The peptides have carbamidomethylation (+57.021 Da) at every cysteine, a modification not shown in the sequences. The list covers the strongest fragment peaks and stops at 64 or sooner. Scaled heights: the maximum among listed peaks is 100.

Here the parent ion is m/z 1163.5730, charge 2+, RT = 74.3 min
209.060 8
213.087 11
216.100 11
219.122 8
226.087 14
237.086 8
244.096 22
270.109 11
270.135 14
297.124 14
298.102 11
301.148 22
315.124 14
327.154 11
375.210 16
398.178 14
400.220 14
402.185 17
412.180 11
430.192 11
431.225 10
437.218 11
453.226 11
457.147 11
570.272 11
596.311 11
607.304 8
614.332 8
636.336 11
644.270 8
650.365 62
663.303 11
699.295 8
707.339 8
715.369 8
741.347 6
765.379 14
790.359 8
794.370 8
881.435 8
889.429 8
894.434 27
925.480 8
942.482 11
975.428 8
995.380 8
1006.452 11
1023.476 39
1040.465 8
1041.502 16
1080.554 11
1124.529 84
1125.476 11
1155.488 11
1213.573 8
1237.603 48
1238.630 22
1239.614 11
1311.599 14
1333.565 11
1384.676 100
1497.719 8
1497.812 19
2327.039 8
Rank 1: SVNEALTNLFITEEDYQALR - 90%
Molecular formula: C102H160N26O36
Calculated monoisotopic mass: 2325.1489 Da
Matched intensity: 48%
Cleavages seen: 10 of 19
Neutral mass: 2325.131 Da
Order not fixed by the main ion series: S1-N3, A5-T7, N8-L9, Y16-R20
Ions assigned: 216.100: int TN; 301.148: b3; 400.220: int ALTN; 412.180: b4-H2O; 430.192: b4; 596.311: b6-H2O; 650.365: y5; 715.369: b7; 765.379: y6; 894.434: y7; 925.480: b9-NH3; 942.482: b9; 1006.452: y8-NH3; 1023.476: y8; 1124.529: y9; 1237.603: y10; 1384.676: y11

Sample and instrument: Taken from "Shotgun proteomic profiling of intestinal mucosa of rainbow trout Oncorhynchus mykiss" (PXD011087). Derived from Oncorhynchus mykiss. Sample conditions: material: posterior intestinal mucosa; treatment: Yersinia ruckeri biotype 2 (A7959-11) bath exposure; time: 3 days post exposure; extract: FASP tryptic digest. The digestion used trypsin. The instrument in this experiment was TripleTOF 5600.